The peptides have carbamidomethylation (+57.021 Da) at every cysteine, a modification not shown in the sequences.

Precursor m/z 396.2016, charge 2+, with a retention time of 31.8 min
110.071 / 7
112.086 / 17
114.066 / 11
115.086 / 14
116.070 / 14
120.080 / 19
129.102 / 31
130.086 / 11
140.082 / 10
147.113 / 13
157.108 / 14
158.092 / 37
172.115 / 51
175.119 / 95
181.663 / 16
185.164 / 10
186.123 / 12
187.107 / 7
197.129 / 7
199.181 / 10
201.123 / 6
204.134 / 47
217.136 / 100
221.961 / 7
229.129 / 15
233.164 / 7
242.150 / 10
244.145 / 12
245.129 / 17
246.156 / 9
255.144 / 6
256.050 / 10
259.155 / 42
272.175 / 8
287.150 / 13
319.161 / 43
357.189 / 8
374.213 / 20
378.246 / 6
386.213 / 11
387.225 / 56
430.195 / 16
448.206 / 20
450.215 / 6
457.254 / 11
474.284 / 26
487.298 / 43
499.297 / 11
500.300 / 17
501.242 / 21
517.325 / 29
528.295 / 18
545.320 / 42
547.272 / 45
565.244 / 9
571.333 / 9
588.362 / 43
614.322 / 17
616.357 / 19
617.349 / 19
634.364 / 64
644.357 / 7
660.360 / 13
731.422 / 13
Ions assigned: {"y1-H2O": 129.102, "y1-NH3": 130.086, "y1": 147.113, "y2-H2O": 186.123, "y2-NH3": 187.107, "y2": 204.134, "a2": 217.136, "b2": 245.129, "y3": 319.161, "y4-H2O": 430.195, "y4": 448.206, "y5": 547.272, "y6": 660.360}
Putative IDs:
* MIVEDGK: very strong
Mods: none | Calculated mass: 790.3895 Da | Precursor mass error: -1.1 ppm | Matched intensity: 27% | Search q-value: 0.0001 | Species: Mycobacterium tuberculosis | Precursor neutral mass: 790.389 Da | Stretches of unproven order: none
Probable second peptide in the scan: RFLGAAR, 2+, precursor 395.74. Ions: y1 175.119, y2 246.156, y4 374.213, b4 474.284, y5 487.298, b5 545.320, b6 616.357, y6 634.364

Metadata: The sample material stems from Mycobacterium tuberculosis H37Rv. Digestion was done with trypsin. Instrument = Orbitrap Eclipse.